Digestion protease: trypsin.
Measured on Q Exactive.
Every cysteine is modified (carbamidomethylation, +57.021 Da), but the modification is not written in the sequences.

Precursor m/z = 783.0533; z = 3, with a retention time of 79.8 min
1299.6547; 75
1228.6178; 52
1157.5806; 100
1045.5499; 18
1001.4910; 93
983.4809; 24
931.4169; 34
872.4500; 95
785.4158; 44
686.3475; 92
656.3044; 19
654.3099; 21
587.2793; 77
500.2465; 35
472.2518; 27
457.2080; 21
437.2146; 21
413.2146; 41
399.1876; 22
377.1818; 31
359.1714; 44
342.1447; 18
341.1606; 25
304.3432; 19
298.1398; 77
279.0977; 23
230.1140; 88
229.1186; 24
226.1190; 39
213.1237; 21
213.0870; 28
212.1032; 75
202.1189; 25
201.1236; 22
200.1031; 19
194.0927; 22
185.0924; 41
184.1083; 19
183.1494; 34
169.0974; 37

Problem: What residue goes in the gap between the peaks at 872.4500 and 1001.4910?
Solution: Gap: 129.0410 | Match: glutamate (E) | Residue mass: 129.0426

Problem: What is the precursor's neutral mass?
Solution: The neutral mass is 2346.138 Da, from (m/z − 1.00728) × 3.

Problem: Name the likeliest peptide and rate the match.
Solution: QTFPAETSSVAAGVESVVSSHEK - confident, 99%

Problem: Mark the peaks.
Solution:
  169.0974 internal-PA
  200.1031 internal-AAG
  201.1236 internal-VE-CO
  202.1189 a2
  212.1032 b2-H2O
  213.0870 b2-NH3
  229.1186 internal-VE
  230.1140 b2
  298.1398 internal-PAE
  359.1714 b3-H2O
  377.1818 b3
  399.1876 internal-PAET
  413.2146 y3
  457.2080 b4-NH3
  500.2465 y4
  587.2793 y5
  656.3044 b6-H2O
  686.3475 y6
  785.4158 y7
  872.4500 y8
  931.4169 b9-H2O
  983.4809 y9-H2O
  1001.4910 y9
  1157.5806 y11
  1228.6178 y12
  1299.6547 y13

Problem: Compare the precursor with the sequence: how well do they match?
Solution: Expected m/z 783.0519; deviation +1.8 ppm.

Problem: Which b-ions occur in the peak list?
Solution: b2 and b3.

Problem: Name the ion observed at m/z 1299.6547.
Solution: m/z 1299.6547, ion y13, the last 13 residues (AAGVESVVSSHEK), charge 1+.

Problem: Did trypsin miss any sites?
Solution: There are none.